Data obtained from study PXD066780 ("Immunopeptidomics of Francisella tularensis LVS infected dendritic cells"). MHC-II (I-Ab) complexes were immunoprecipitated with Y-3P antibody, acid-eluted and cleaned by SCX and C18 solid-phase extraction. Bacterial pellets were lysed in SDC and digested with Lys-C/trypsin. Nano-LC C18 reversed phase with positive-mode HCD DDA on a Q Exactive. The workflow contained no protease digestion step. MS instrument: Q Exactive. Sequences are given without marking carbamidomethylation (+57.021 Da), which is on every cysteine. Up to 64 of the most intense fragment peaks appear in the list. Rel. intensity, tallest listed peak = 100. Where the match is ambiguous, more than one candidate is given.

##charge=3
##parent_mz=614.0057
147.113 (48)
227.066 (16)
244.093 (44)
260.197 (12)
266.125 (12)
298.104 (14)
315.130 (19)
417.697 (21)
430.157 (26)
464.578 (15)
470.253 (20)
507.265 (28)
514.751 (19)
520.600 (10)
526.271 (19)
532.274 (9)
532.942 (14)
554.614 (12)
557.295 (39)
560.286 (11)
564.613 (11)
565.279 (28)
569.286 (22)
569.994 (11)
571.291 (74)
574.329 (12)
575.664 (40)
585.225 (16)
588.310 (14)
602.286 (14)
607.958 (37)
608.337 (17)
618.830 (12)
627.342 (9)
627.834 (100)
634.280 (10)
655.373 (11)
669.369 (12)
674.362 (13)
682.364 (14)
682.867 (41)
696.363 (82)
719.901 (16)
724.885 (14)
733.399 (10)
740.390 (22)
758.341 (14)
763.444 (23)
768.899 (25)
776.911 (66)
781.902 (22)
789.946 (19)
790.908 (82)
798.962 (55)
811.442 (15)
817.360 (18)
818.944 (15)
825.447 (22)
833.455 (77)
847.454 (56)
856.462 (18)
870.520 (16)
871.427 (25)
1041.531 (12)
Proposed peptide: DQAGTRELVAPRANTLK, confident
PTMs: none | Calculated mass: 1838.9963 Da | Backbone bonds with an ion: 10 of 16 | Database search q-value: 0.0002 | Measured neutral mass: 1838.995 Da
Ions assigned:
  790.908 b(15)^2+
  847.454 b(16)^2+
  798.962 y(15)^2+
  147.113 y(1)
  244.093 b(2)
  575.664 y(16)^3+
  871.427 b(8)
  763.444 y(14)^2+
  781.902 b(15)-H2O^2+
  740.390 b(14)^2+
  315.130 b(3)
  608.337 prec-NH3^3+
  870.520 y(8)
  227.066 b(2)-NH3
  298.104 b(3)-NH3
  758.341 b(7)
  674.362 b(13)-H2O^2+
  260.197 y(2)
  1041.531 b(10)